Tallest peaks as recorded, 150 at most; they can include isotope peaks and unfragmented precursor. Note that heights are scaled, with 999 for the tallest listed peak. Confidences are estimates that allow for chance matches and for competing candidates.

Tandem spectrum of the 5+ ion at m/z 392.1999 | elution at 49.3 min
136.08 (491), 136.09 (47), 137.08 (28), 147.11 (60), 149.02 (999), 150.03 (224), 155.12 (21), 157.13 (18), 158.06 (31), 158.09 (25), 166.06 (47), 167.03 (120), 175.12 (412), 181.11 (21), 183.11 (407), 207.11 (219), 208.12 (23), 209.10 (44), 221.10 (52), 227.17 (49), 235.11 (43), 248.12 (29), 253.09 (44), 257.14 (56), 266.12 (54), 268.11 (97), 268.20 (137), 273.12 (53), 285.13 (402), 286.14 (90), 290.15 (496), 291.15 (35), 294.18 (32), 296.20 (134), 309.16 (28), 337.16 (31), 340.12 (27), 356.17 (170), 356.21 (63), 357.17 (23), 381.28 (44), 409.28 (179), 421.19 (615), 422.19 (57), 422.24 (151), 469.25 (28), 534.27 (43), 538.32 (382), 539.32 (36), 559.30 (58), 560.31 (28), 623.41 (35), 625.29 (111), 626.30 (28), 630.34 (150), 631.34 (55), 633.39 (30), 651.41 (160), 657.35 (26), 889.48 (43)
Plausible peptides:
1. FHALTSHDAIAYAHGAFK 99%
Chemical formula: C91H129N25O24 | Monoisotopic mass: 1955.9642 Da | Precursor mass error: -0.6 ppm | Backbone bonds with an ion: 9 of 17 | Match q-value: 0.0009 | Organism: Helicobacter pylori | Measured neutral mass: 1955.963 Da | Order not shown by the fragments: F1-H2, T5-Y12
What each peak is: y1+ = 147.11, y2+ = 294.18, y3++ = 183.11, y4+ = 422.24, y5+ = 559.30, y6+ = 630.34, b2+ = 285.13, b3+ = 356.17, b4+ = 469.25, a2+ = 257.14, int AHG = 266.12, int AHGA = 337.16, int SHD = 340.12, imm Y = 136.08, imm Y M+1 = 137.08, b2+ M+1 = 286.14, b3+ M+1 = 357.17, y5+ M+1 = 560.31, y6+ M+1 = 631.34

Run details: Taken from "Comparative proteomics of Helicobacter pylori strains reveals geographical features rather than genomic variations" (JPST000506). Experimental condition: organism: Helicobacter pylori. Proteolysis was carried out with trypsin.